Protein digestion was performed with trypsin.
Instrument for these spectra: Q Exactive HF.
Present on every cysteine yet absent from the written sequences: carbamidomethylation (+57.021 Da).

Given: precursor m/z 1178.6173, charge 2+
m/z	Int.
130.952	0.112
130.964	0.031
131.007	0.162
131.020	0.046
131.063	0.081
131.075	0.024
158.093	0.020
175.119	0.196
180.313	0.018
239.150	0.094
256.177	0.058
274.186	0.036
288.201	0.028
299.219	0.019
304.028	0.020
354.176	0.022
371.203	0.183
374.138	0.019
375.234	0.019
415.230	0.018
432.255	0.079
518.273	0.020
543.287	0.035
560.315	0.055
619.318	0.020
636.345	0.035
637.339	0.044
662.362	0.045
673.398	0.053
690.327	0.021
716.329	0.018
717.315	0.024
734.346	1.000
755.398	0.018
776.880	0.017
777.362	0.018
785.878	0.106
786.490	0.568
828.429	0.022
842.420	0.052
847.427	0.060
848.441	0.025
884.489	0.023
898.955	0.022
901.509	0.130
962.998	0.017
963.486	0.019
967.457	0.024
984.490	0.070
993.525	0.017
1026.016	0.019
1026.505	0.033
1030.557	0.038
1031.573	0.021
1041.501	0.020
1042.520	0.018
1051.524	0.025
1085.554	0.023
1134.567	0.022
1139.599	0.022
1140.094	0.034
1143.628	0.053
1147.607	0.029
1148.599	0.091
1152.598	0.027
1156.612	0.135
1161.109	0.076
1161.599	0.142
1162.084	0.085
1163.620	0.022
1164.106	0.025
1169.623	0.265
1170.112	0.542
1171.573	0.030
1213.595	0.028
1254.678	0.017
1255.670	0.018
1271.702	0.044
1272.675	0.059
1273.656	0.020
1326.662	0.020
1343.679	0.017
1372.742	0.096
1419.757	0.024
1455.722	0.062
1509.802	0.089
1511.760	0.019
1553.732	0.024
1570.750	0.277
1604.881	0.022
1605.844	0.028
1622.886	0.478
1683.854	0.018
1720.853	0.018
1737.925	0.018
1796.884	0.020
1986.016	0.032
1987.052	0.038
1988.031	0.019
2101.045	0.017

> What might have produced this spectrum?
VRDFTDLHTQLEDIIQGSIR - 99%

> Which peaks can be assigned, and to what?
mz,ion
175.119,y1 +R
288.201,y2 +I
375.234,y3 +S
432.255,y4 +G
560.315,y5 +Q
673.398,y6 +I
786.490,y7 +I
901.509,y8 +D
1030.557,y9 +E
1143.628,y10 +L
1271.702,y11 +Q
636.345,y11(2+)
1372.742,y12 +T
1509.802,y13 +H
755.398,y13(2+)
1622.886,y14 +L
1737.925,y15 +D
1986.016,y17 +FT
993.525,y17(2+)
2101.045,y18 +D
256.177,b2 +VR
371.203,b3 +D
518.273,b4 +F
619.318,b5 +T
734.346,b6 +D
847.427,b7 +L
984.490,b8 +H
1085.554,b9 +T
1213.595,b10 +Q
1326.662,b11 +L
1455.722,b12 +E
1570.750,b13 +D
785.878,b13(2+)
1683.854,b14 +I
842.420,b14(2+)
898.955,b15(2+) +I
962.998,b16(2+) +Q
158.093,y1-NH3
415.230,y4-NH3
543.287,y5-NH3
884.489,y8-NH3
1254.678,y11-NH3
1604.881,y14-H2O
1605.844,y14-NH3
1042.520,y18-NH3(2+)
239.150,b2-NH3
354.176,b3-NH3
716.329,b6-H2O
717.315,b6-NH3
967.457,b8-NH3
1553.732,b13-NH3
776.880,b13-H2O(2+)
777.362,b13-NH3(2+)
1026.016,b18-H2O(2+)
1026.505,b18-NH3(2+)
1169.623,parent-H2O(2+)
1170.112,parent-NH3(2+)

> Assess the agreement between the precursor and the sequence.
m/z calculated: 1178.6164. Resulting error: +0.8 ppm.